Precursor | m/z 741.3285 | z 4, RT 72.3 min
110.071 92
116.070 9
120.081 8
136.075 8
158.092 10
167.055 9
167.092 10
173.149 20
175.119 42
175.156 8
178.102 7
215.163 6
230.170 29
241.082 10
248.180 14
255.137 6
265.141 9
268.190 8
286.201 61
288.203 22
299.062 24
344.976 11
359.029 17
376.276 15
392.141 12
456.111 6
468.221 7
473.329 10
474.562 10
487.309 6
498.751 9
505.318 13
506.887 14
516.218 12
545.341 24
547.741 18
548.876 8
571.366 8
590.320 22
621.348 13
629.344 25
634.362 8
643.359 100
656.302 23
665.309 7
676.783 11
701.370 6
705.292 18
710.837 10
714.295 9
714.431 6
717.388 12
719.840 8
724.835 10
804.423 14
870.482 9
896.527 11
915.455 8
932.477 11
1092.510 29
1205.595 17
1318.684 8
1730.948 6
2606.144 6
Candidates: {"[TMT6plex]-T[Phospho]RS[Phospho]VEDDEEGHLIC[Carbamidomethyl]QSGDVLSAR": "confident, 99%"}
Calculated mass: 2961.2780 Da | Precursor error: +2.3 ppm | Explained intensity: 34% | Bond coverage: 8 of 22 | From protein: Dual specificity protein kinase CLK1 (CLK1, P49759) | Protein positions: 138-160 | Organism: Homo sapiens | Neutral mass: 2961.285 Da | Order not shown by the fragments: T1-H11, G17-D18, V19-A22
Peaks accounted for: [(110.071, "immonium H"), (158.092, "y1-NH3"), (175.119, "y1"), (230.170, "intact tag"), (545.341, "y5"), (547.741, "b7-H3PO4²⁺"), (548.876, "b11³⁺"), (676.783, "b9-H3PO4²⁺"), (705.292, "b10-H3PO4²⁺"), (717.388, "y7"), (804.423, "y8"), (915.455, "y9-NH3"), (932.477, "y9"), (1092.510, "y10"), (1205.595, "y11"), (1318.684, "y12")]

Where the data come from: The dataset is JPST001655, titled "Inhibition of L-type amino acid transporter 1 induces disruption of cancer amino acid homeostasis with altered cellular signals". The sample analysed here came from Homo sapiens. Tryptic phosphopeptides enriched by Fe(III)-IMAC, TMT 10-plex labeled, mixed, high pH C18 fractionated; nano LC-MS/MS on Q Exactive, MS2-based TMT quantitation. Proteins were cut into peptides with trypsin. Instrument used: Q Exactive.